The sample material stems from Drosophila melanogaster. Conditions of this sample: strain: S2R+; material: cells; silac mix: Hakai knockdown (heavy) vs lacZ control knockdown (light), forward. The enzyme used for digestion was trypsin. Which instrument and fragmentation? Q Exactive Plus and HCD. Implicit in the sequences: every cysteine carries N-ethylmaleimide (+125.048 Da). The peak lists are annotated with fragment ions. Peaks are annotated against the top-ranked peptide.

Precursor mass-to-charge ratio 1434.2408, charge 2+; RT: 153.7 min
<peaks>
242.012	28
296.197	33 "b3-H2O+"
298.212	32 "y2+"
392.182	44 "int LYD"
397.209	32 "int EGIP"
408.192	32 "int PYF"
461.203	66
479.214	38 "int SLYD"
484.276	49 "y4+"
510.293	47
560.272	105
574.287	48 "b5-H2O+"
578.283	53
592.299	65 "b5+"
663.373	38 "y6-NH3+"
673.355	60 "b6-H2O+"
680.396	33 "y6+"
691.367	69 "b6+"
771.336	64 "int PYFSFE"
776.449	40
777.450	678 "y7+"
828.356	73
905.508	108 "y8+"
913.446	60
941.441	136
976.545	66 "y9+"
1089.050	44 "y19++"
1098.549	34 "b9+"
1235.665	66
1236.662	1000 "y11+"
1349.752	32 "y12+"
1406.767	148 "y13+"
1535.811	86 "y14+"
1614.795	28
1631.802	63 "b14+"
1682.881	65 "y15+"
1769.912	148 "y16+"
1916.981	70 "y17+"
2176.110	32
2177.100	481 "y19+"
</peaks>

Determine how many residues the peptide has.
The peptide has 25 residues.

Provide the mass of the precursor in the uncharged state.
2866.467 Da, obtained as 2 × (m/z − 1.00728).

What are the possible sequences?
LSLYDVPYFSFEGIPYAQPPVGELR(+10.01) (prob. 0.99)

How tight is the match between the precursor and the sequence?
That is an error of +7.4 ppm, since the calculated m/z is 1434.2301.

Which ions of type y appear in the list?
y2, y4, y6, y7, y8, y9, y11, y12, y13, y14, y15, y16, y17 and y19.

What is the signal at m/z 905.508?
m/z 905.508: y8+, the last 8 residues (QPPVGELR), charge 1+.

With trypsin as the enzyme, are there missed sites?
Missed sites: 0.